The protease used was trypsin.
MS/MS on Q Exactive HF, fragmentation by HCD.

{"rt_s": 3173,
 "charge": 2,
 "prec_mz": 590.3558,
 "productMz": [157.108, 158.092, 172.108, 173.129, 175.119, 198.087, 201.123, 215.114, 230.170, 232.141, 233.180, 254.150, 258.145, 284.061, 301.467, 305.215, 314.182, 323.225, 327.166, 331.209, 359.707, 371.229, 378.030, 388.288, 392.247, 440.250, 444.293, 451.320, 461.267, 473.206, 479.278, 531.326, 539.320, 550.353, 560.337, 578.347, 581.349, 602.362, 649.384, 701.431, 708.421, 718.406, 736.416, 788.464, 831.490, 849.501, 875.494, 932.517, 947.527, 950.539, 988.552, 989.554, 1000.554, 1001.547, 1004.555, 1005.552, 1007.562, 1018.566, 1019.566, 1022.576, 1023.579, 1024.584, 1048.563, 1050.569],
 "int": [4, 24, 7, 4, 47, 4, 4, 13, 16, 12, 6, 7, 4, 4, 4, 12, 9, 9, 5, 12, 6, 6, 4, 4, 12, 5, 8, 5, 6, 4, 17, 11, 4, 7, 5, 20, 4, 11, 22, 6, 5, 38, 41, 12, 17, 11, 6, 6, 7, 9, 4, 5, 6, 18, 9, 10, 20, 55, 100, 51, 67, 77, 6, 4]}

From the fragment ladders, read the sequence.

Precursor (2+) at m/z 590.3558: neutral mass 1178.697 Da.

y ions in order from the C-terminus, measured from water plus a proton (19.018):
y1 175.119: +156.101 = R
y2 232.141: +57.022 = G
y3 331.209: +99.068 = V
y4 444.293: +113.084 = L/I
y5 531.326: +87.033 = S
y6 602.362: +71.036 = A
y7 701.431: +99.069 = V
y8 788.464: +87.033 = S
From the final y ion to the whole peptide (MH+): 391.24 = S with the terminal +304.21

b-ion ladder, read starting at the N-terminus, from a single proton (1.007):
b1 392.247: +391.240 = S with the terminal +304.21
b2 479.278: +87.031 = S
b3 578.347: +99.069 = V
b4 649.384: +71.037 = A
b5 736.416: +87.032 = S
b6 849.501: +113.085 = L/I
Mass difference, last b ion to MH+ minus H2O: 312.19 = perhaps R + R

Calculated mass 1178.694 Da; matched peptide (+304.21)-SSVASLVGR. Note that the steps do not separate L from I.

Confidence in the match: 99%
What each peak is: y1 175.12; y2 232.14; y3 331.21; y4 444.29; y5 531.33; y6 602.36; y7 701.43; y8 788.46; b1 392.25; b2 479.28; b3 578.35; b4 649.38; b5 736.42; b6 849.50; y1-H2O 157.11; y1-NH3 158.09; y2-NH3 215.11; y3-NH3 314.18; b2-H2O 461.27; b3-H2O 560.34; b5-H2O 718.41; b6-H2O 831.49; a3 550.35; a5 708.42; p-H2O++ 581.35; internal-SVA 258.15; internal-VASL 371.23; whole tag 305.22